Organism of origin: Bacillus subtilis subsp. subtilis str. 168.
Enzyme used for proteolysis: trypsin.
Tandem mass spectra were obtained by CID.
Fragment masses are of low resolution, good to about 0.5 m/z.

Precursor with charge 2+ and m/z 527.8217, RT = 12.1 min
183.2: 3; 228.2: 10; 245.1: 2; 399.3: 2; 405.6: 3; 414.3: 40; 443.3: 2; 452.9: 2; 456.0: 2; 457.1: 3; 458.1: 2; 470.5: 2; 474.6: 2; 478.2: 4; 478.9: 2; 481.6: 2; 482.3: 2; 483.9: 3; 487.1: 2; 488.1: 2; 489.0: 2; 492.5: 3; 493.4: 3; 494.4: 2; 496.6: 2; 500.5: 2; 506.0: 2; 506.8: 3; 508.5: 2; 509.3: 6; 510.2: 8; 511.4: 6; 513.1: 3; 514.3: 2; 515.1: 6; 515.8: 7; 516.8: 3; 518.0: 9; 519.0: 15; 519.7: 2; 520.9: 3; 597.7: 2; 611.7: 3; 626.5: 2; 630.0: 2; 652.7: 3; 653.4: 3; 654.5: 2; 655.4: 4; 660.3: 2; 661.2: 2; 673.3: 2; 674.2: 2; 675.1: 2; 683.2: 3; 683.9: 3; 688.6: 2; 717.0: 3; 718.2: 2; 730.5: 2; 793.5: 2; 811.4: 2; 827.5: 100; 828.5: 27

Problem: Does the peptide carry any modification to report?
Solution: No modification to report.

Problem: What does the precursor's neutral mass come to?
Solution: 1053.629 Da, from (m/z − 1.00728) × 2.

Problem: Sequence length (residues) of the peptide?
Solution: 10 residues long.

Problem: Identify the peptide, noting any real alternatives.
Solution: VKPGQTIGVR
Conf.: confident

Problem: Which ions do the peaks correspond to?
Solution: 827.5: y8, 414.3: y8++, 828.5: y8 iso1, 519.0: precursor-H2O++, 228.2: b2, 510.2: b5, 655.4: y6-H2O, 493.4: b5-NH3, 492.5: b5-H2O, 730.5: y7

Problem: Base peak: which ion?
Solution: The ion y8 accounts for m/z 827.5: the last 8 residues (PGQTIGVR), charge 1+.

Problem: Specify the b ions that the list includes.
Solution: b2 and b5.

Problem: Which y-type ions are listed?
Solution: y7 and y8.